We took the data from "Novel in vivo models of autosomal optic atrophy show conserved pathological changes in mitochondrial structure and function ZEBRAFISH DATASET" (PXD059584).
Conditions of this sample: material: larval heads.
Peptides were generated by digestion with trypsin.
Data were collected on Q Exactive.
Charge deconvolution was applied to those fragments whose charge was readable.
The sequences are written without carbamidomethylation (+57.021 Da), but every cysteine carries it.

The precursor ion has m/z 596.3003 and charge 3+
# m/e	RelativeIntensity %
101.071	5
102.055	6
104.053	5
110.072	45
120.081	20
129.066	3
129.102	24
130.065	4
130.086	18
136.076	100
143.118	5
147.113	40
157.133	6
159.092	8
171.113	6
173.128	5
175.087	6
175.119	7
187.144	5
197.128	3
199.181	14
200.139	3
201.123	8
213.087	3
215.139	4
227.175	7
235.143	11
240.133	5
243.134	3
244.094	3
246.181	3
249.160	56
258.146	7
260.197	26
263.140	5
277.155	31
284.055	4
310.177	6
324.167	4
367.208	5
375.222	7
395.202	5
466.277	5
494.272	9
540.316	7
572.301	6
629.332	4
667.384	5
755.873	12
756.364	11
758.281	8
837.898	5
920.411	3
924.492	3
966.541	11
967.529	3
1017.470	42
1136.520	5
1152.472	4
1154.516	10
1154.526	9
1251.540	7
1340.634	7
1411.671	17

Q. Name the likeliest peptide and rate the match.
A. IYVASVHPDLSDDDIK
ID confidence: firm, 99%

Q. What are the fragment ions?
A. 147.113 [y1], 260.197 [y2], 375.222 [y3], 1017.470 [y9], 1154.526 [y10], 1340.634 [y12], 1411.671 [y13], 755.873 [y14++], 277.155 [b2], 129.102 [y1-H2O], 130.086 [y1-NH3], 1136.520 [y10-H2O], 249.160 [a2], 143.118 [int VA-CO], 171.113 [int VA], 173.128 [int LS-CO], 201.123 [int LS], 213.087 [int PD], 235.143 [int YV-CO], 240.133 [int VAS-H2O], 258.146 [int VAS], 263.140 [int YV], 324.167 [int SVH], 395.202 [int ASVH], 110.072 [imm H], 136.076 [imm Y]

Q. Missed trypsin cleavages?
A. No, none.

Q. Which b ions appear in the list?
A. b2.